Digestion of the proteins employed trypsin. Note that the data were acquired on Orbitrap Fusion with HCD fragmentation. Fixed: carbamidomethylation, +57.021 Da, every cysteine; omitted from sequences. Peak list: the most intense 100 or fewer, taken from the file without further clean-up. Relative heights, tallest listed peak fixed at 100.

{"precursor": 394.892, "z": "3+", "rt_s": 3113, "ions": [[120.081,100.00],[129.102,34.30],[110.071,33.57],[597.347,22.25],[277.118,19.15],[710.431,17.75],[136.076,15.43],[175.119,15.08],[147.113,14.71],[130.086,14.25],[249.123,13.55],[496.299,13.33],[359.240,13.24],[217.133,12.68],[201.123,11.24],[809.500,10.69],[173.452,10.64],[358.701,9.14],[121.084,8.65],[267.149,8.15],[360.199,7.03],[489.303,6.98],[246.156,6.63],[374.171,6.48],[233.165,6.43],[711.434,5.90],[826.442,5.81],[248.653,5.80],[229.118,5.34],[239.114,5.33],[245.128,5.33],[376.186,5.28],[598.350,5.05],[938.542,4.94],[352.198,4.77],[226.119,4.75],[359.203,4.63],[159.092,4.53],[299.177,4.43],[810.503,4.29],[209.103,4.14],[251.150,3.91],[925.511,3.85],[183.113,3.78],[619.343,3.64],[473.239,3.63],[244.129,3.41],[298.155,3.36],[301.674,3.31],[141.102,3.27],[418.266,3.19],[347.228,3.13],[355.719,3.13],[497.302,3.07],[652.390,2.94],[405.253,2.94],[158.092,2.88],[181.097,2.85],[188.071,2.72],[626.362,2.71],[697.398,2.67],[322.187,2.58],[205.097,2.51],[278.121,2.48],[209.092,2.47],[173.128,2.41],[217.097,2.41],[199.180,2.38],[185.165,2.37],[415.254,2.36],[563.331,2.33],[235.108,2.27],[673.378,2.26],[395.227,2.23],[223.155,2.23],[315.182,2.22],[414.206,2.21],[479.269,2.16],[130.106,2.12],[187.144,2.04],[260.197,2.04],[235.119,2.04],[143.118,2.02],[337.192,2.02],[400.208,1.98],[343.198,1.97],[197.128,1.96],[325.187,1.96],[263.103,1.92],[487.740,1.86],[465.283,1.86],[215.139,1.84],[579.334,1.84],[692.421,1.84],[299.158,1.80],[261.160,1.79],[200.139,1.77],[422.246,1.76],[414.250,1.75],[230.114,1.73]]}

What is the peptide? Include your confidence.
1. PFEVLTHLAR	firm

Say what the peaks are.
110.071 immonium H, 120.081 immonium F, 121.084 immonium F M+1, 158.092 y1-NH3, 175.119 y1, 187.144 int. LT-CO, 197.128 int. LT-H2O, 201.123 int. EV-CO, 215.139 int. LT, 217.133 a2, 223.155 int. HL-CO, 229.118 int. EV, 239.114 int. TH, 245.128 b2, 246.156 y2, 248.653 y4^2, 249.123 int. FE-CO, 251.150 int. HL, 277.118 int. FE, 278.121 int. FE M+1, 299.177 y5^2, 322.187 int. HLA, 352.198 int. LTH, 355.719 y6^2, 359.240 y3, 374.171 b3, 376.186 int. FEV, 405.253 y7^2, 465.283 int. LTHL, 473.239 b4, 479.269 y4-NH3, 496.299 y4, 497.302 y4 M+1, 579.334 y5-H2O, 597.347 y5, 598.350 y5 M+1, 692.421 y6-H2O, 710.431 y6, 711.434 y6 M+1, 809.500 y7, 810.503 y7 M+1, 938.542 y8

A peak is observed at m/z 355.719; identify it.
Peak at m/z 355.719, assigned y6^2: the last 6 residues (LTHLAR), charge 2+.

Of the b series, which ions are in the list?
b2, b3 and b4.

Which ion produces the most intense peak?
At m/z 120.081 the ion is immonium F, which denotes the immonium ion of phenylalanine.